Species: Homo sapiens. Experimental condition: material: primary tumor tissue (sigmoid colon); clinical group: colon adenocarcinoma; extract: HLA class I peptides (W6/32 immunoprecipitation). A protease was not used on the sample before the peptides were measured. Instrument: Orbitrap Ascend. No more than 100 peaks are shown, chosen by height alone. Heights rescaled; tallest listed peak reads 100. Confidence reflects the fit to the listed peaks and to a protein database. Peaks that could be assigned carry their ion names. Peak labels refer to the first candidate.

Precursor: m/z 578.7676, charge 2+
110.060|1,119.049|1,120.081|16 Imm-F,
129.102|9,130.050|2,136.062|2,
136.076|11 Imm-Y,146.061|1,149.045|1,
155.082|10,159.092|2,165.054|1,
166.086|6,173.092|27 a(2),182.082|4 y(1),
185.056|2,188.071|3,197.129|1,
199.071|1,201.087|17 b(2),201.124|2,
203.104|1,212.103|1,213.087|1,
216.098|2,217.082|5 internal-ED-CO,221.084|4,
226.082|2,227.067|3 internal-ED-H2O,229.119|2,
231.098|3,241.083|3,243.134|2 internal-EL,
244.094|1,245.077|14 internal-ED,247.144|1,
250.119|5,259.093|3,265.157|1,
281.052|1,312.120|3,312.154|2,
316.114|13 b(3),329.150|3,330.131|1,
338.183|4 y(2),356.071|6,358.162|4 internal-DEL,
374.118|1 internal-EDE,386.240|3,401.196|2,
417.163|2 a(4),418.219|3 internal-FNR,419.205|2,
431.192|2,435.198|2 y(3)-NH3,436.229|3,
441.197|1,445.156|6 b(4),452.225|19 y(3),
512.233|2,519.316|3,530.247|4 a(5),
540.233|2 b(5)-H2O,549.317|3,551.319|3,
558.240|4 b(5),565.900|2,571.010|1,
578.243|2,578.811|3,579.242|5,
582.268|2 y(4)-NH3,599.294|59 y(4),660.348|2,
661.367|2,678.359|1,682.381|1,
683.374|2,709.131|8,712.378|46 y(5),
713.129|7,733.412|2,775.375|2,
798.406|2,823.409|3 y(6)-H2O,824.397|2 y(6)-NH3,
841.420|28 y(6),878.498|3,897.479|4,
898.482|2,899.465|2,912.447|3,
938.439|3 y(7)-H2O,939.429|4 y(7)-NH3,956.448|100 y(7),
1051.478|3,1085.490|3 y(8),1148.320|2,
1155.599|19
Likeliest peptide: AEDELFNRY - confident, 99%
Chemical formula: C51H73N13O18
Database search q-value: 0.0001
Protein: Nuclear pore complex protein Nup107 (NUP107, P57740)
Residues: 415-423
Neutral mass: 1155.521 Da
Order not fixed by the main ion series: none